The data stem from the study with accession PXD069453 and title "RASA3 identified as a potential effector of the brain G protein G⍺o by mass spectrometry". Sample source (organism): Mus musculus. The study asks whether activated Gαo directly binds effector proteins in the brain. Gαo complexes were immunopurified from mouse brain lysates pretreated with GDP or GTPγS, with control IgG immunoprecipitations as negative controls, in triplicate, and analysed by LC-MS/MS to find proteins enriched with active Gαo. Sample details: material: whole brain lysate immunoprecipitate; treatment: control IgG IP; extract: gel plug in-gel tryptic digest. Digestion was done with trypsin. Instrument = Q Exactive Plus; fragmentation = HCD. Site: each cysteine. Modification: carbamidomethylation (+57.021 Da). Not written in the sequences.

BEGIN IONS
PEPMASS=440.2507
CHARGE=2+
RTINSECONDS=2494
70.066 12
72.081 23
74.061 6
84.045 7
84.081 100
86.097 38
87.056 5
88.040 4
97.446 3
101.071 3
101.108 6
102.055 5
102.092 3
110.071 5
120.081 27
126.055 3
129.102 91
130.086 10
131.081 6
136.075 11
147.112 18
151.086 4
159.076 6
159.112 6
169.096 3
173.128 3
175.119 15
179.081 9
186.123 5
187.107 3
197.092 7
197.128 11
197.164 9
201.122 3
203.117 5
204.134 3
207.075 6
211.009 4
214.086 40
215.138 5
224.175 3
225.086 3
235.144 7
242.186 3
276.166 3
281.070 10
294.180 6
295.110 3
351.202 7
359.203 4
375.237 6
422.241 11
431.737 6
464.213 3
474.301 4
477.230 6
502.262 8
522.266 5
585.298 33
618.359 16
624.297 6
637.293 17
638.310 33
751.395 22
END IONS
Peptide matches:
1) KLSEAGFK, probability 0.99
Modified residues: none
Theoretical neutral mass: 878.4862 Da
Error: +0.8 ppm
Share of listed intensity explained: 52%
Cleavages seen: 6 of 7
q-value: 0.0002
Protein match: WD repeat-containing protein 47 (Wdr47, Q8CGF6)
Protein positions: 181-188
Taxon: Mus musculus
Observed mass: 878.487 Da
Ions assigned:
84.05 imm E-H2O
84.08 imm K-NH3
86.10 imm L/I
101.11 a1
102.06 imm E
120.08 imm F
129.10 y1-H2O
130.09 y1-NH3
147.11 y1
224.18 b2-H2O
242.19 b2
294.18 y2
351.20 y3
422.24 y4
431.74 prec-NH3++
638.31 y6
751.40 y7